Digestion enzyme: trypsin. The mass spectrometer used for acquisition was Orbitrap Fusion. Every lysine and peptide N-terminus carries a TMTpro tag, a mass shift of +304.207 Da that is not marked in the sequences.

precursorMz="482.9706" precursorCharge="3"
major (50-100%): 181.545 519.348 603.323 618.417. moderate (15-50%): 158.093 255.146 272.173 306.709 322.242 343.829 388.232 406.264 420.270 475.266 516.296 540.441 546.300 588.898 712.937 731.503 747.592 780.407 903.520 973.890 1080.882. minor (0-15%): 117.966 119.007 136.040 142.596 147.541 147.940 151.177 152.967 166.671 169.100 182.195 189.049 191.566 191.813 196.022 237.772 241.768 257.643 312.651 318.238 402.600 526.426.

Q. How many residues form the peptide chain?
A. It contains 12 residues.

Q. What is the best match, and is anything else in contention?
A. {"TLVLIGASGVGR": "99%"}

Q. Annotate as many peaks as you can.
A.
- 158.093: y1-NH3
- 388.232: y4
- 406.264: b1
- 475.266: y5
- 519.348: b2
- 546.300: y6
- 603.323: y7
- 618.417: b3
- 731.503: b4

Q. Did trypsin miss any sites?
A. None present.

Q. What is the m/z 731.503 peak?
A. m/z 731.503: b4, the first 4 residues (TLVL), charge 1+.

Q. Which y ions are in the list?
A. y4, y5, y6 and y7.

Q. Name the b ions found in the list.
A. b1, b2, b3 and b4.